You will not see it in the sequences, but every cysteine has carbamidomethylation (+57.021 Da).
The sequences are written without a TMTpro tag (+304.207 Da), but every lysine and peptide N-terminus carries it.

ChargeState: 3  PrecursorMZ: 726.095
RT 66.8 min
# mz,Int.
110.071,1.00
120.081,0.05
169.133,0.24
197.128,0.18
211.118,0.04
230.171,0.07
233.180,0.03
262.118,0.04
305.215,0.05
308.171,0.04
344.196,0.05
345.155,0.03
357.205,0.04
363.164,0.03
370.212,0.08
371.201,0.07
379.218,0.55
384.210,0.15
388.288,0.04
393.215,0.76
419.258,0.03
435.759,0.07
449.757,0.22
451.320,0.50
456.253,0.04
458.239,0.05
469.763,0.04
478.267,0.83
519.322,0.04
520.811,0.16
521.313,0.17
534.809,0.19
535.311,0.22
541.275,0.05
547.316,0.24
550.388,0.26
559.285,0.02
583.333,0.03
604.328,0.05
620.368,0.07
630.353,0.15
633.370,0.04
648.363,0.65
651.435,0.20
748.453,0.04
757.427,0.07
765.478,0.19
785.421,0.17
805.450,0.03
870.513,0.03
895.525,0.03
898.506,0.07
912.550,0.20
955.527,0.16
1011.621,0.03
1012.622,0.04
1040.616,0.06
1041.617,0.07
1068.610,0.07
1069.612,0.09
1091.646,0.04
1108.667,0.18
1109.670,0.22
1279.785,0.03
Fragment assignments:
- y1+, 451.320
- y2+, 550.388
- y3+, 651.435
- y4+, 765.478
- y5+, 912.550
- y6+, 1011.621
- y7+, 1108.667
- b2+, 419.258
- b3+, 547.316
- b4+, 648.363
- b5+, 785.421
- b5++, 393.215
- b6+, 898.506
- b6++, 449.757
- b7+, 955.527
- b7++, 478.267
- b8+, 1068.610
- b8++, 534.809
- b9++, 583.333
- y4-NH3+, 748.453
- y5-NH3+, 895.525
- y7-NH3+, 1091.646
- y13-H2O++, 870.513
- b4-H2O+, 630.353
- b5-H2O++, 384.210
- a3+, 519.322
- a4+, 620.368
- a5+, 757.427
- a8+, 1040.616
- internal-PV-CO, 169.133
- internal-PV, 197.128
- internal-FN, 262.118
- internal-HLG, 308.171
- internal-PVF, 344.196
- internal-FNT-H2O, 345.155
- internal-FNT, 363.164
- internal-PVFN, 458.239
- internal-PVFNT, 559.285
- imm(H), 110.071
- imm(F), 120.081
- tag ion, 305.215
- b8++ M+1, 535.311
- y6+ M+1, 1012.622
- a8+ M+1, 1041.617
- y7+ M+1, 1109.670
Peptide: GGQTHLGLPVFNTVK
Confidence: very high
Modifications: only the fixed ones
Intensity explained: 82%
Bonds covered: 13 of 14
From protein: Succinate--CoA ligase [ADP/GDP-forming] subunit alpha, mitochondrial (SUCLG1, P53597)
Measured neutral mass: 2175.263 Da
Residues whose order the peaks leave open: G1-G2

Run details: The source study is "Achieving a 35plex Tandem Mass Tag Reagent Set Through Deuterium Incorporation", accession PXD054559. Material from Homo sapiens was analysed. The sample: material: cells. Protein cleavage by trypsin. Dissociation method: HCD.